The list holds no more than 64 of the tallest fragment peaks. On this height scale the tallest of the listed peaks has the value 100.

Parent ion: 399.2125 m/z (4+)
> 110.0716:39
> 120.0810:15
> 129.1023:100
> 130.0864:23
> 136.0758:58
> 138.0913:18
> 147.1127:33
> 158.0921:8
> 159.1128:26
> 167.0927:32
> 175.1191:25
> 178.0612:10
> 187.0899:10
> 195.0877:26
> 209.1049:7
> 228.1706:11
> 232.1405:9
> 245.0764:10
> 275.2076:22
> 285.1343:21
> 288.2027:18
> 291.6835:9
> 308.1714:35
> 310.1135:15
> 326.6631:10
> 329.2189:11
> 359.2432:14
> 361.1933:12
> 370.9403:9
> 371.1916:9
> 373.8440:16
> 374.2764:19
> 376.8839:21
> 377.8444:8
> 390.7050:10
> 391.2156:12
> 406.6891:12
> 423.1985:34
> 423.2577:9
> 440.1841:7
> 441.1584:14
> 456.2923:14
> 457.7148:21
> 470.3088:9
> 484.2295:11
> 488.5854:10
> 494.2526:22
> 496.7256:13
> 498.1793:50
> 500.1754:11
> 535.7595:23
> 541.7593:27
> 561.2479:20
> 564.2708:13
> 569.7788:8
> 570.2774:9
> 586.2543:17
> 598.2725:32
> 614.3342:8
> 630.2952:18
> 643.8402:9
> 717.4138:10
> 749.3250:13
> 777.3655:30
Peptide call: LH(+57.02)DYYKDEVVKK, 40%; alternatively (+57.02)-LHDYYKDEVVKK, 30%
Same sequence; the site is what is uncertain.
Neutral mass: 1592.821 Da
Matched peaks, assuming the first:
m/z 110.0716: imm(H)
m/z 129.1023: y1-H2O
m/z 130.0864: y1-NH3
m/z 136.0758: imm(Y)
m/z 147.1127: y1
m/z 275.2076: y2
m/z 308.1714: b2
m/z 370.9403: y11^4
m/z 371.1916: y11^4+i
m/z 374.2764: y3
m/z 391.2156: y9^3
m/z 423.1985: b3
m/z 423.2577: y7^2
m/z 494.2526: y11^3
m/z 496.7256: b7^2
m/z 561.2479: b8^2
m/z 643.8402: y10^2
m/z 717.4138: y6
m/z 749.3250: b5

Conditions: Sample conditions: method: data-dependent acquisition. The digestion used trypsin. Note that fragmentation was by HCD.